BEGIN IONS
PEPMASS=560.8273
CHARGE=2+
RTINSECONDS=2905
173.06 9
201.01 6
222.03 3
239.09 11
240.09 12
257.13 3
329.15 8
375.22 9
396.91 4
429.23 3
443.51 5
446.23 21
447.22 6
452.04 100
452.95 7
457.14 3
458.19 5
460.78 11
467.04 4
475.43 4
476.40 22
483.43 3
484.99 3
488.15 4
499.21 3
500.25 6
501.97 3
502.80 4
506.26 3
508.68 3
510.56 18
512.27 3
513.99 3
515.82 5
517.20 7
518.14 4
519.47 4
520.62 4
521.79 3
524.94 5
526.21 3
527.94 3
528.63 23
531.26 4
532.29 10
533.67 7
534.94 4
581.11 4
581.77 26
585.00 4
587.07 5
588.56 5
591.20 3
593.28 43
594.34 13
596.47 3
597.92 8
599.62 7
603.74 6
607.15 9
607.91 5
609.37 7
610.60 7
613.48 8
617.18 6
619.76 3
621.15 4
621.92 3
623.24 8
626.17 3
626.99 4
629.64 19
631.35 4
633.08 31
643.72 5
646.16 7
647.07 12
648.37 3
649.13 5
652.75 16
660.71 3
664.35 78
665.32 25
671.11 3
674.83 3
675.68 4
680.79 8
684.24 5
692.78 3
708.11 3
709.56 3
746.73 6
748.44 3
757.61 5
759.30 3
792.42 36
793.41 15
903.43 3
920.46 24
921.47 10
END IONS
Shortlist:
1. TVQKAFASLR - 0.99
Mods: none
Elemental formula: C50H85N15O14
Intensity explained: 36%
Protein's organism: Schizosaccharomyces pombe
Measured neutral mass: 1119.640 Da
Specificity: one end was not made by the enzyme
Annotation:
  375.22 y3
  446.23 y4
  593.28 y5
  664.35 y6
  792.42 y7
  920.46 y8
  460.78 y8++
  510.56 y9++
  201.01 b2
  329.15 b3
  457.14 b4
  903.43 y8-NH3
  173.06 a2
  447.22 y4 M+1
  594.34 y5 M+1
  665.32 y6 M+1
  793.41 y7 M+1
  921.47 y8 M+1

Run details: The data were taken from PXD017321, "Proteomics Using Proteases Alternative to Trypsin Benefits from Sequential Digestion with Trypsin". Sampled organism(s): Schizosaccharomyces pombe OY26. The fragmentation method was CID, and the measurements were made on LTQ Orbitrap Elite. Fragments were measured at unit resolution, so match them within 0.5 m/z.